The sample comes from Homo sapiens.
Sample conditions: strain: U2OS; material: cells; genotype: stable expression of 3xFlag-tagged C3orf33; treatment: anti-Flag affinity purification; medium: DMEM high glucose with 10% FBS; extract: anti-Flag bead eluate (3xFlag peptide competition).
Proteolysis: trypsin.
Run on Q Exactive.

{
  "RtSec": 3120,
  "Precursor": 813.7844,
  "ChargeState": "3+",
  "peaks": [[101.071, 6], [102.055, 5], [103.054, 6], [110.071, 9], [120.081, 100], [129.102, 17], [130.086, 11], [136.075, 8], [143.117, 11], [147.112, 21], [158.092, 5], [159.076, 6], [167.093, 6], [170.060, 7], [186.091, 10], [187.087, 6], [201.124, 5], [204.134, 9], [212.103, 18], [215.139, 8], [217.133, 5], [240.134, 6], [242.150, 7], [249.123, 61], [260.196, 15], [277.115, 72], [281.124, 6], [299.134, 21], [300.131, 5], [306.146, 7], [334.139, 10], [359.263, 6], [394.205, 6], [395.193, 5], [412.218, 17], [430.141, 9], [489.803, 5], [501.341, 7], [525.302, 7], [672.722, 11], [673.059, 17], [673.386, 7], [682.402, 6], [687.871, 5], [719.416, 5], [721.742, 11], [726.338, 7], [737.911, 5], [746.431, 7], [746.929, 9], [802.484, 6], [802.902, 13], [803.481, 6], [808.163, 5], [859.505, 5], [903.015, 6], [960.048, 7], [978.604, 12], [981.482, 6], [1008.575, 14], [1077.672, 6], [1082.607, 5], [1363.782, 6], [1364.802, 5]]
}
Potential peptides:
1. FEFPNSLIQSQAVGH(+57.02)LIAAVLK	70%
Interpreted peaks: 101.071 [immonium Q], 102.055 [immonium E], 110.071 [immonium H], 120.081 [immonium F], 129.102 [y1-H2O], 130.086 [y1-NH3], 147.112 [y1], 201.124 [internal-SL], 212.103 [internal-PN], 242.150 [internal-IQ], 249.123 [a2], 260.196 [y2], 277.115 [b2], 281.124 [internal-PNS-H2O], 299.134 [internal-PNS], 359.263 [y3], 412.218 [internal-PNSL], 489.803 [y9++], 501.341 [y5], 525.302 [internal-PNSLI], 672.722 [y19+++], 673.059 [y19+++ iso1], 673.386 [y13-H2O++], 682.402 [y13++], 721.742 [y20+++], 737.911 [y14-NH3++], 746.431 [y14++], 746.929 [y14++ iso1], 859.505 [y16++], 903.015 [y17++], 960.048 [y18++], 978.604 [y9], 1008.575 [y19++], 1077.672 [y10], 1363.782 [y13]